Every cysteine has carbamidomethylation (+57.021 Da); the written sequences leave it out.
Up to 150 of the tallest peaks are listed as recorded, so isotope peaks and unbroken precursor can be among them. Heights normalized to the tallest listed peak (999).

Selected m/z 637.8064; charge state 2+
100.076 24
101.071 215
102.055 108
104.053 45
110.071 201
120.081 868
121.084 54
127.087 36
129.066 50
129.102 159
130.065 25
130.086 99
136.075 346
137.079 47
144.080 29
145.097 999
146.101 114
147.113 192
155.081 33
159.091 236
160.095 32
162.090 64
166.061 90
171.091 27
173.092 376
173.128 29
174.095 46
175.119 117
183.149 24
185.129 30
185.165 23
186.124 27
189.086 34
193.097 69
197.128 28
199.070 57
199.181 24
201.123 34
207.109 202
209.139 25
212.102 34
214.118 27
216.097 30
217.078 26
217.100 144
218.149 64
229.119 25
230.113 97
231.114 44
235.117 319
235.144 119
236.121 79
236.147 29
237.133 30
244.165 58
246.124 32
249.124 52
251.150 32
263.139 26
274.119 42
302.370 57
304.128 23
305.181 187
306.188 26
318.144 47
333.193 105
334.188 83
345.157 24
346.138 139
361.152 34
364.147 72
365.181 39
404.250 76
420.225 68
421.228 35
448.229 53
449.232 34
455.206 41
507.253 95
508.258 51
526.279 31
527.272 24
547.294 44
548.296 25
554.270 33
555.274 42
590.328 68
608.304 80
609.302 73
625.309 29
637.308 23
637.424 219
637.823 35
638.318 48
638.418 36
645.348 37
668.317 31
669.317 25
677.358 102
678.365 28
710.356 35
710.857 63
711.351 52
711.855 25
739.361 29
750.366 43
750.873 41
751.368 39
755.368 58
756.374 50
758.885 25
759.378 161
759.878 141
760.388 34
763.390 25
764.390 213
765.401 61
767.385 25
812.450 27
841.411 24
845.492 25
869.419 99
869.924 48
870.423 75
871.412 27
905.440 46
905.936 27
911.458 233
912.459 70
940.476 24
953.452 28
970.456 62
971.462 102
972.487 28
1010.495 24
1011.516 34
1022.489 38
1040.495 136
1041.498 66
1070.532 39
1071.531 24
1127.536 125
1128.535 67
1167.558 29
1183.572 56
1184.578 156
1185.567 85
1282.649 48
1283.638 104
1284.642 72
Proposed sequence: FSEFSSWVSAK
Confidence in the match: very high, 99%
Mods: none | Formula: C60H83N13O18 | Theoretical neutral mass: 1273.5979 Da | Matched intensity: 33% | Cleavages seen: 10 of 10 | Protein: Nesprin-1 (Syne1, Q6ZWR6) | Residues: 1133-1143 | Taxon: Mus musculus | Neutral mass: 1273.598 Da
Fragment assignments: y1 147.113; y2 218.149; y3 305.181; y4 404.250; y5 590.328; y6 677.358; y7 764.390; y8 911.458; y9 1040.495; y10 1127.536; b3 364.147; y1-H2O 129.102; y1-NH3 130.086; y2-NH3 201.123; y9-H2O 1022.489; y10-H2O++ 555.274; b2-H2O 217.100; b3-H2O 346.138; a2 207.109; int. SSW 361.152; imm E 102.055; imm F 120.081; imm W 159.091; imm F M+1 121.084; imm W M+1 160.095; y3 M+1 306.188; y6 M+1 678.365; y7 M+1 765.401; y8 M+1 912.459; y9 M+1 1041.498; y10 M+1 1128.535
Another precursor seems to contribute: TAGYPHVNVTNFTSSWK (3+), giving b2 173.092; b3 230.113; y2 333.193; y3 420.225; y4 507.253; y5 608.304; y6 755.368; y7 869.419; y8 970.456; y10 1183.572; y11 1282.649

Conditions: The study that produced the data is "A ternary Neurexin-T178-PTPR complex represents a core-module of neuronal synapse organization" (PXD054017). Species listed for the study: Mus musculus and Rattus norvegicus. Sample conditions: material: brain membrane fraction; treatment: none (input membranes); method: Q Exactive HF-X, HCD top25. The digesting enzyme was trypsin. The method of fragmentation was HCD.